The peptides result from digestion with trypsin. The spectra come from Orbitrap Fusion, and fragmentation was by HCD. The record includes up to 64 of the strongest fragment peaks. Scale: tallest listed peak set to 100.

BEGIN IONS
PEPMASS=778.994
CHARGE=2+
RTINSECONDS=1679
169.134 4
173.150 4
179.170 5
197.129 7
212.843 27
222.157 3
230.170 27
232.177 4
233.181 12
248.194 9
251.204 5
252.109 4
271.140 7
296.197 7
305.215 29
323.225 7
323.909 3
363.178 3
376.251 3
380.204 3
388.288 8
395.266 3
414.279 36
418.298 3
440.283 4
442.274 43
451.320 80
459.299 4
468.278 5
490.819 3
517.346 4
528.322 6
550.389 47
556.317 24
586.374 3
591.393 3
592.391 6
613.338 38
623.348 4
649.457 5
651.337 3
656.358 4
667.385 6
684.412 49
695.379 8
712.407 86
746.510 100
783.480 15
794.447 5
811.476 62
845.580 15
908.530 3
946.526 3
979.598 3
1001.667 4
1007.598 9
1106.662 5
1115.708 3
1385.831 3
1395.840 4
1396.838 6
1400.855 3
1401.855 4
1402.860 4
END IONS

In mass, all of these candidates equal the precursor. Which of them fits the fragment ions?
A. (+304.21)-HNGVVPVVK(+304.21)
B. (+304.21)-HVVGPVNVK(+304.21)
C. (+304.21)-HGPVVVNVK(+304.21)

A, that is, (+304.21)-HNGVVPVVK(+304.21).

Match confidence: almost certain, 99%
Fragment ions: {"internal VP-CO": 169.13, "internal VP": 197.13, "internal NGV": 271.14, "internal VVP": 296.20, "cleaved tag": 305.22, "internal VVPV": 395.27, "a1": 414.28, "b1": 442.27, "y1": 451.32, "a2": 528.32, "y2": 550.39, "b2": 556.32, "b3": 613.34, "y3": 649.46, "a4": 684.41, "b4-NH3": 695.38, "b4": 712.41, "y4": 746.51, "a5": 783.48, "b5-NH3": 794.45, "b5": 811.48, "y5": 845.58, "b6": 908.53, "a7": 979.60, "y7": 1001.67, "b7": 1007.60, "b8": 1106.66, "y8": 1115.71}